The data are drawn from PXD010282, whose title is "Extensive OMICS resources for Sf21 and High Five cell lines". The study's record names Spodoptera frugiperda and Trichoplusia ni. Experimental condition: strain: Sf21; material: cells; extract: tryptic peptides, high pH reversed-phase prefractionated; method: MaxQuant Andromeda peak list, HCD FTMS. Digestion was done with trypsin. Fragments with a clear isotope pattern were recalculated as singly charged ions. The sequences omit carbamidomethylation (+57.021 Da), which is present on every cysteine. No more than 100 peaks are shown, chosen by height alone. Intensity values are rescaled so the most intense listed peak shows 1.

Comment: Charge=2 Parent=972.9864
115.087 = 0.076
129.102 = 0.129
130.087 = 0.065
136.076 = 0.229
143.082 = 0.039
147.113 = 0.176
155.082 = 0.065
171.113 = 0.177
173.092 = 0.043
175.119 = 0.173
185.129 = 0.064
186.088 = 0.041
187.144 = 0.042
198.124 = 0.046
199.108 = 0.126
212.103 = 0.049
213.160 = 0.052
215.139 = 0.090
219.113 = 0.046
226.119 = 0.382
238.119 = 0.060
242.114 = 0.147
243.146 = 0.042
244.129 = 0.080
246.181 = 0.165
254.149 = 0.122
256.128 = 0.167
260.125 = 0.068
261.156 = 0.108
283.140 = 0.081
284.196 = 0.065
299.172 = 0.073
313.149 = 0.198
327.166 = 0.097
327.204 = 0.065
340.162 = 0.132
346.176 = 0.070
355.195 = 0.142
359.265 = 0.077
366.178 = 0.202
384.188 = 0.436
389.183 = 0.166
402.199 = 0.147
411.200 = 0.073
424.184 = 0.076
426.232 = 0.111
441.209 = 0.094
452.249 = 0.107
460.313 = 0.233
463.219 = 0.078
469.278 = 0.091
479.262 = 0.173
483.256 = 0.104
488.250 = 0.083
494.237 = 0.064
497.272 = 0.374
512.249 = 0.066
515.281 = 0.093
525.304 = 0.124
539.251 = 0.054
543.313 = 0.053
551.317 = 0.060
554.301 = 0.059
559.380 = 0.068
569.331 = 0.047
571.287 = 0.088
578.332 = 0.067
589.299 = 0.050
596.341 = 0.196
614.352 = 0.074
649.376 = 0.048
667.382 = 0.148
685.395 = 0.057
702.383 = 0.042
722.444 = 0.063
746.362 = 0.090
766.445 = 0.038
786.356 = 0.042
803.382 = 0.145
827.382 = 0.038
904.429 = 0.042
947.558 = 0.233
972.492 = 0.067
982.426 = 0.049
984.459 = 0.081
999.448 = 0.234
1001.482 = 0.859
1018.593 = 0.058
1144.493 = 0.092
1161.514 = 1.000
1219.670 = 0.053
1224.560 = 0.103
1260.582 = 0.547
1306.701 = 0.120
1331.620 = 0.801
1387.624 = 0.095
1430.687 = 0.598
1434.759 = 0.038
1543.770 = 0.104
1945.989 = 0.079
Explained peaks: 1161.51 y10+, 1001.48 y9+, 1331.62 y12+, 1430.69 y13+, 1260.58 y11+, 384.19 b5-H2O+, 226.12 b3-H2O+, 497.27 b6-H2O+, 596.34 b7-H2O+, 171.11 VA internal, 175.12 y1+, 256.13 PTG internal, 667.38 b8-H2O+, 402.20 b5+, 242.11 TGT-H2O internal, 803.38 y7+, 199.11 PT internal, 1543.77 y14+, 515.28 b6+, 1144.49 y10-NH3+, 215.14 TI internal, 746.36 y6+, 984.46 y9-NH3+, 283.14 b4-H2O+, 244.13 b3+, 115.09 a2+, 614.35 b7+, 260.13 TGT internal, 284.20 IVA internal, 155.08 GP internal, 238.12 PTG-H2O internal, 213.16 IV internal, 173.09 AT internal, 786.36 y7-NH3+, 187.14 TI-CO internal, 904.43 y8+, 143.08 b2+, 766.45 b9-H2O+
Call: AATGTIVAVCPTGPCNTVR, probability 99%
Mods: only the fixed ones
Elemental formula: C80H137N25O27S2
Protein match: SFRICE_018128 (SFRICE_018128, A0A2H1V8M9)
Location: 449-467
Protein's organism: Spodoptera frugiperda
Stretches of unproven order: G4-T5, P14-V18